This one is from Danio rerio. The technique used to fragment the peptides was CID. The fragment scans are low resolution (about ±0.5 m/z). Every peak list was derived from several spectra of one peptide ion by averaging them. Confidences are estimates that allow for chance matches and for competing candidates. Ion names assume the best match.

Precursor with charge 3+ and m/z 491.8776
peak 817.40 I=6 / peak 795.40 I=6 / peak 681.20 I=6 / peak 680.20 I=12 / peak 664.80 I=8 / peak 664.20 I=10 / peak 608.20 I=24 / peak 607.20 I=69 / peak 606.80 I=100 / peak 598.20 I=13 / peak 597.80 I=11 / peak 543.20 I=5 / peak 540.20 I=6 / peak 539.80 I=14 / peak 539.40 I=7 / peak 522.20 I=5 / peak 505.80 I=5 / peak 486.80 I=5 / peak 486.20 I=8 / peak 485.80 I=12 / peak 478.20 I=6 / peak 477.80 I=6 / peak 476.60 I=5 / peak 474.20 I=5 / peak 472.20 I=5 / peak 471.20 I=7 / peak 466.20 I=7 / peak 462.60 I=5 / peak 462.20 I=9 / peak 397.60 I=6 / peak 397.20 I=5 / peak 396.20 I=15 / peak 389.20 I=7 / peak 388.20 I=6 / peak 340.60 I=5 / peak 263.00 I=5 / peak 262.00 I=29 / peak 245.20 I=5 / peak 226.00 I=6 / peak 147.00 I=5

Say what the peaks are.
606.80 -> b10^2; 262.00 -> y2; 396.20 -> b3; 539.80 -> y9^2; 485.80 -> prec-18^3; 680.20 -> b5; 597.80 -> b10-18^2; 664.20 -> b11^2; 462.20 -> b7^2; 466.20 -> y8^2; 397.60 -> y7^2; 681.20 -> b5 iso1; 505.80 -> b8^2; 543.20 -> b4; 397.20 -> b3 iso1; 340.60 -> b5^2; 147.00 -> y1

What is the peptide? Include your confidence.
1. Q(pyro)FHFHWGSSDDK (almost certain)

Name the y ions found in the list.
y1, y2, y7, y8 and y9.